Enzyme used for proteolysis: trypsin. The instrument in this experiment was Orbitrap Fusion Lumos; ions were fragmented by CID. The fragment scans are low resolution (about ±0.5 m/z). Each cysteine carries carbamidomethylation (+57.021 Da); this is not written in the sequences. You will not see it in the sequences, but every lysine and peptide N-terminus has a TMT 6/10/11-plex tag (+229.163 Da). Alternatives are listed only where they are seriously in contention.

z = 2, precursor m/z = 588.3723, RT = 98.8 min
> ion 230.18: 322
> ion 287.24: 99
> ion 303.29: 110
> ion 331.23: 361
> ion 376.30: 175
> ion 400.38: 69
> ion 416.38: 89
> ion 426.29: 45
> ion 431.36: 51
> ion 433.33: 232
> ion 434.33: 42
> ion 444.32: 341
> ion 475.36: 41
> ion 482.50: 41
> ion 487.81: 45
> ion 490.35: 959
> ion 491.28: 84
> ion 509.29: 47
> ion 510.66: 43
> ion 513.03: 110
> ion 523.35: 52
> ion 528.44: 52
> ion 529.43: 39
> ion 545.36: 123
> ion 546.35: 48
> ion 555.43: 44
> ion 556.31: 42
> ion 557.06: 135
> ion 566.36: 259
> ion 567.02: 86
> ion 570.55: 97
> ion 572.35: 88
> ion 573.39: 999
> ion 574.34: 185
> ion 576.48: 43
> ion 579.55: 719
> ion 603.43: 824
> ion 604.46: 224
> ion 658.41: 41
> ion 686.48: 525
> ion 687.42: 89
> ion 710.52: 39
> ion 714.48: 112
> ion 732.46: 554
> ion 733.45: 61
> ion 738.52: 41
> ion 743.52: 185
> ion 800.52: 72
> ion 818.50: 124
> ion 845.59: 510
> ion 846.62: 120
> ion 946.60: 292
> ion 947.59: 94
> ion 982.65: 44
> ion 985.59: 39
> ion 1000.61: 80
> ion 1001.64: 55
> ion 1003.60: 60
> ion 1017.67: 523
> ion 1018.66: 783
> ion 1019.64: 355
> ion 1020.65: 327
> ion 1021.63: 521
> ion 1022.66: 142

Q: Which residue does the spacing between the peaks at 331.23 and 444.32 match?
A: Taking the difference yields 113.09, in agreement with leucine or isoleucine (L/I), residue mass 113.08.

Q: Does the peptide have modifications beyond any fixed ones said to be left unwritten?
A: No.

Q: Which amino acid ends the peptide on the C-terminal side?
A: Lysine (K)

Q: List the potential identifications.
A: TLELGGK
Probability: 0.99

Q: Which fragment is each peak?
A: 303.29 is a1, 331.23 is b1, 376.30 is y1, 416.38 is a2, 426.29 is b2-H2O, 433.33 is y2, 434.33 is y2 iso1, 444.32 is b2, 490.35 is y3, 491.28 is y3 iso1, 545.36 is a3, 555.43 is b3-H2O, 573.39 is b3, 574.34 is b3 iso1, 579.55 is prec-H2O 2+, 603.43 is y4, 604.46 is y4 iso1, 658.41 is a4, 686.48 is b4, 687.42 is b4 iso1, 714.48 is y5-H2O, 732.46 is y5, 733.45 is y5 iso1, 743.52 is b5, 800.52 is b6, 845.59 is y6, 846.62 is y6 iso1

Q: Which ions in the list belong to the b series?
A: b1, b2, b3, b4, b5 and b6.

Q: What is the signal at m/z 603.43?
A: m/z 603.43 is due to y4, that is, the last 4 residues (LGGK), charge 1+.